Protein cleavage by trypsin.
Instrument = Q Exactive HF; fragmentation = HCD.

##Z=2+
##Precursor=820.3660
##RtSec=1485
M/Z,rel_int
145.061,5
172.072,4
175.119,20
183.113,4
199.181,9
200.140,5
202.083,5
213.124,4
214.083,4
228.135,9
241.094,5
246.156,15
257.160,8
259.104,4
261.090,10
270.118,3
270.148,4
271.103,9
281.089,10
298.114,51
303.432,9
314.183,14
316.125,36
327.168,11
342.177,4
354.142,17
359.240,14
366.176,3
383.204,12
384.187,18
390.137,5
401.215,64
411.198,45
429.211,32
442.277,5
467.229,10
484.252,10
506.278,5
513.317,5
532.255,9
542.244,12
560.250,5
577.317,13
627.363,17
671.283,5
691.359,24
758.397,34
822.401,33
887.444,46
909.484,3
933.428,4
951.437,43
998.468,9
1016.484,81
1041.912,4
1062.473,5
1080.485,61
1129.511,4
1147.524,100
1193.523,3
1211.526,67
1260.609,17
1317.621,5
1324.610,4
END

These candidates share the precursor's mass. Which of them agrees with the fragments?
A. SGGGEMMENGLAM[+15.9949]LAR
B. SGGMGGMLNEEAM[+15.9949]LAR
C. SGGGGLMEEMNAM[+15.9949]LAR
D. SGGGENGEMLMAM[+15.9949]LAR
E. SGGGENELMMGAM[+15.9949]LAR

C = SGGGGLMEEMNAM[+15.9949]LAR.

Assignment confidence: firm, 99%
Fragment annotation: b2+ at 145.061, GGG internal at 172.072, y1+ at 175.119, b3+ at 202.083, GGL internal at 228.135, b4-H2O+ at 241.094, y2+ at 246.156, b4+ at 259.104, ME internal at 261.090, b5-H2O+ at 298.114, b5+ at 316.125, y3+ at 359.240, MEE internal at 390.137, a6+ at 401.215, b6-H2O+ at 411.198, b6+ at 429.211, y4-CH4SO+ at 442.277, y4+ at 506.278, y5-CH4SO+ at 513.317, a7+ at 532.255, b7-H2O+ at 542.244, b7+ at 560.250, y5+ at 577.317, y6-CH4SO+ at 627.363, b8-H2O+ at 671.283, y6+ at 691.359, y7-CH4SO+ at 758.397, y7+ at 822.401, y8-CH4SO+ at 887.444, y8-H2O+ at 933.428, y8+ at 951.437, y9-CH4SO+ at 1016.484, y9-H2O+ at 1062.473, y9+ at 1080.485, y10-CH4SO+ at 1147.524, y10-H2O+ at 1193.523, y10+ at 1211.526, y11-CH4SO+ at 1260.609, y11+ at 1324.610